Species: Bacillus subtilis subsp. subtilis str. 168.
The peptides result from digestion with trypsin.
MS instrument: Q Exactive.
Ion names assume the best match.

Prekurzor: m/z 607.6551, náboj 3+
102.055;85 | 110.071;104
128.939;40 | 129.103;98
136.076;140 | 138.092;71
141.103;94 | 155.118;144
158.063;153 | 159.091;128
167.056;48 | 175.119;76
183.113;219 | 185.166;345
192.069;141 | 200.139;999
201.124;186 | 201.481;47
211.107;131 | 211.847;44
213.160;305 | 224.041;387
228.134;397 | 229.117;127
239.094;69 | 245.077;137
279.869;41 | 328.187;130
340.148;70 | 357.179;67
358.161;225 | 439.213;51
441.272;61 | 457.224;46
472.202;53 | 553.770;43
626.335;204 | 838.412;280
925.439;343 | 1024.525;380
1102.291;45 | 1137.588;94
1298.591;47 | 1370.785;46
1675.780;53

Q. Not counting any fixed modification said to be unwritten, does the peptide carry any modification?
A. Modifications to report: none.

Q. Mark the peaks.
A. y1 +R at 175.119, y6 at 626.335, y8 +PD at 838.412, y9 +S at 925.439, y10 +V at 1024.525, y11 +I at 1137.588, b2 +NL at 228.134, b3 +E at 357.179, b4 +D at 472.202, b2-NH3 at 211.107, b3-NH3 at 340.148, a2 at 200.139, int(VT-H2O) at 183.113, int(IV-CO) at 185.166, int(VT) at 201.124, int(IV) at 213.160, int(DI) at 229.117, int(ED) at 245.077, int(DIV) at 328.187, int(LED) at 358.161, int(DIVI) at 441.272, Imm-E at 102.055, Imm-H at 110.071

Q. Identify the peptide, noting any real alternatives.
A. NLEDIVIVSPDHGGVTR 99%

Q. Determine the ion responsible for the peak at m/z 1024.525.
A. m/z 1024.525 is due to y10, that is, the last 10 residues (VSPDHGGVTR), charge 1+.

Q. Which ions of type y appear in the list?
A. y1, y6, y8, y9, y10 and y11.

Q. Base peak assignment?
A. The peak at m/z 200.139 is assigned to a2, which represents the first 2 residues (NL), charge 1+, minus CO.